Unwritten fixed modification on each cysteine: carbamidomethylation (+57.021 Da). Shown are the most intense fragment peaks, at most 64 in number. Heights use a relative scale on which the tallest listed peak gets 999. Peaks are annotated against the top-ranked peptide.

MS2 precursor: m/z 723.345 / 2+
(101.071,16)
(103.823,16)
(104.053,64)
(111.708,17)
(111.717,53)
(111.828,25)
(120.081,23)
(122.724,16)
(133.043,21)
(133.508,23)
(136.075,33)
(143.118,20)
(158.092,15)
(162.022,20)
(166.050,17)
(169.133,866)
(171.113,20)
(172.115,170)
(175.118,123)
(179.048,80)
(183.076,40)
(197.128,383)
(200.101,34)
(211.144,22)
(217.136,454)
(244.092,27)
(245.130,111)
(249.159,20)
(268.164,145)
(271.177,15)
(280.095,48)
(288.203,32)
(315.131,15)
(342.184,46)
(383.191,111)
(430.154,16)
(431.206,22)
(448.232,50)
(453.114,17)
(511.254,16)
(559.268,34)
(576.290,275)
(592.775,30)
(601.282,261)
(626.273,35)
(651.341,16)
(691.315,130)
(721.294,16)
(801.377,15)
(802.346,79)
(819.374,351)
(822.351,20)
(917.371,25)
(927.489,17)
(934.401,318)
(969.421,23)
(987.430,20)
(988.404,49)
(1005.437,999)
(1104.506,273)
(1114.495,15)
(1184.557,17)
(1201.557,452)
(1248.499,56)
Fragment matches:
m/z 101.071: imm(Q)
m/z 104.053: imm(M)
m/z 133.043: imm(C(cam))
m/z 143.118: VA-CO internal
m/z 158.092: y1-NH3
m/z 169.133: PV-CO internal
m/z 171.113: VA internal
m/z 175.118: y1
m/z 197.128: PV internal
m/z 211.144: LP internal
m/z 217.136: a2
m/z 244.092: DQ internal
m/z 245.130: b2
m/z 268.164: PVA internal
m/z 271.177: y2-NH3
m/z 288.203: y2
m/z 315.131: ADQ internal
m/z 342.184: b3
m/z 383.191: PVAD internal
m/z 430.154: ADQD internal
m/z 431.206: y3-NH3
m/z 448.232: y3
m/z 559.268: y4-NH3
m/z 576.290: y4
m/z 592.775: y10-NH3++
m/z 601.282: y10++
m/z 626.273: PVADQD internal
m/z 691.315: y5
m/z 802.346: y6-NH3
m/z 819.374: y6
m/z 917.371: y7-NH3
m/z 934.401: y7
m/z 987.430: y8-H2O
m/z 988.404: y8-NH3
m/z 1005.437: y8
m/z 1104.506: y9
m/z 1201.557: y10
Peptide call: MLPVADQDQCIR, 99%
Intensity explained: 87%; Bond coverage: 10 of 11; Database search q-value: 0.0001; Protein: Haptoglobin (HP, P00738); Protein positions: 300-311; Observed mass: 1444.675 Da; Specificity: one end was not made by the enzyme; Stretches of unproven order: M1-L2

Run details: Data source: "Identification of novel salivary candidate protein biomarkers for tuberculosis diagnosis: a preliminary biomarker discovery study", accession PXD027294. Material from Homo sapiens was analysed. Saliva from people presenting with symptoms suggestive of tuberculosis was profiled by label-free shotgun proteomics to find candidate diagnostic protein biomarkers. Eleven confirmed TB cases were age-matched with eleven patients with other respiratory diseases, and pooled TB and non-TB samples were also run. Sample conditions: material: saliva. The proteins were cleaved with trypsin. Data were collected with HCD fragmentation on Q Exactive.